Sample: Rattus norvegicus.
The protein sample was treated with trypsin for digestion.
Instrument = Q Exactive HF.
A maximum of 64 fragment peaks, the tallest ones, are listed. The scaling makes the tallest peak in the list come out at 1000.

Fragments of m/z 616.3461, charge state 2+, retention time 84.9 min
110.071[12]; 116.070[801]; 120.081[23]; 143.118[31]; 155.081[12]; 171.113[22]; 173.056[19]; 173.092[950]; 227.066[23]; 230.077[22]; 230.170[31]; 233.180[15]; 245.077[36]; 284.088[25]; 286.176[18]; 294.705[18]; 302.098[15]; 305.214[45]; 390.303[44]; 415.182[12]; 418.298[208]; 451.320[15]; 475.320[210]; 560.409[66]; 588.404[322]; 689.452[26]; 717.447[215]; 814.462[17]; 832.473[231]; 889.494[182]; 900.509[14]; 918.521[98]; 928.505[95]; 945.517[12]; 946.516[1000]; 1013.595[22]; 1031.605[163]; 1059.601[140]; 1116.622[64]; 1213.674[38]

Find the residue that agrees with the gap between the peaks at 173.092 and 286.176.
The spacing comes out at 113.084. That corresponds to leucine or isoleucine (L/I), residue mass 113.084.

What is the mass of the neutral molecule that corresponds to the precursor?
1230.678 Da. Working: subtract the proton mass 1.00728 from the m/z, then multiply by 2.

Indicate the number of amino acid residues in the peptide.
Residue count: 10.

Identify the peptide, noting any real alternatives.
[+304.2071]-LGLEDGGLGP
Conf.: firm, 99%

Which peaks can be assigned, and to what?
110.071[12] ?; 116.070[801] y1; 120.081[23] ?; 143.118[31] internal-GL-28; 155.081[12] y2-18; 171.113[22] internal-GL; 173.056[19] internal-DG; 173.092[950] y2; 227.066[23] internal-ED-18; 230.077[22] internal-DGG; 230.170[31] ?; 233.180[15] ?; 245.077[36] internal-ED; 284.088[25] internal-EDG-18; 286.176[18] y3; 294.705[18] ?; 302.098[15] internal-EDG; 305.214[45] intact tag; 390.303[44] a1; 415.182[12] internal-GLED; 418.298[208] b1; 451.320[15] ?; 475.320[210] b2; 560.409[66] a3; 588.404[322] b3; 689.452[26] a4; 717.447[215] b4; 814.462[17] b5-18; 832.473[231] b5; 889.494[182] b6; 900.509[14] ?; 918.521[98] a7; 928.505[95] b7-18; 945.517[12] ?; 946.516[1000] b7; 1013.595[22] ?; 1031.605[163] a8; 1059.601[140] b8; 1116.622[64] b9; 1213.674[38] ?

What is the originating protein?
Phosphatidylinositol 4,5-bisphosphate 5-phosphatase A (Inpp5j, Q9JMC1), residues 992 to 1001.